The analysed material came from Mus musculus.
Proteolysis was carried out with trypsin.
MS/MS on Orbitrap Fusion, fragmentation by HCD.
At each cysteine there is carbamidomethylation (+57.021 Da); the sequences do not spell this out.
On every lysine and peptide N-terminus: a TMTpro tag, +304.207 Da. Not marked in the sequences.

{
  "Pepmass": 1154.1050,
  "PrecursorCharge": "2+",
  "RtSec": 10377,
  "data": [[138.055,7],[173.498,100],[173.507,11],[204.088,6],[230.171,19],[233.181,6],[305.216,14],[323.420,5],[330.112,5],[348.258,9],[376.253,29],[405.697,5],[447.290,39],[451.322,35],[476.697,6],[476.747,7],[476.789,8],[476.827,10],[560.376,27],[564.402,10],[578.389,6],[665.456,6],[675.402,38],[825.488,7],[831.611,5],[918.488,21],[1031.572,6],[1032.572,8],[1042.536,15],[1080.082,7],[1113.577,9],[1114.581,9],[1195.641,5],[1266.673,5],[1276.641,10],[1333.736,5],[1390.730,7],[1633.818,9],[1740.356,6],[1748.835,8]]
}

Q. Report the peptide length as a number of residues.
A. Length: 16 residues.

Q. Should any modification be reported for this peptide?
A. Yes, the following: deamidation on N4.

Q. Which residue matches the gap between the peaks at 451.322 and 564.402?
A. That is a gap of 113.080, so it matches leucine or isoleucine (L/I) (residue mass 113.084).

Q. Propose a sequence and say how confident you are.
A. AALN(+0.98)GADIYAGCCTLK - 0.99

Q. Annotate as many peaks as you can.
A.
m/z 305.216: tag ion
m/z 348.258: a(1)
m/z 376.253: b(1)
m/z 447.290: b(2)
m/z 451.322: y(1)
m/z 560.376: b(3)
m/z 564.402: y(2)
m/z 665.456: y(3)
m/z 675.402: b(4)
m/z 825.488: y(4)
m/z 918.488: b(7)
m/z 1031.572: b(8)
m/z 1032.572: b(8) isotope
m/z 1042.536: y(6)
m/z 1113.577: y(7)
m/z 1114.581: y(7) isotope
m/z 1276.641: y(8)

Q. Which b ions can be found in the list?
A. b1, b2, b3, b4, b7 and b8.

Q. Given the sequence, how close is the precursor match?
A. With a calculated m/z of 1154.1021, the error comes to +2.5 ppm.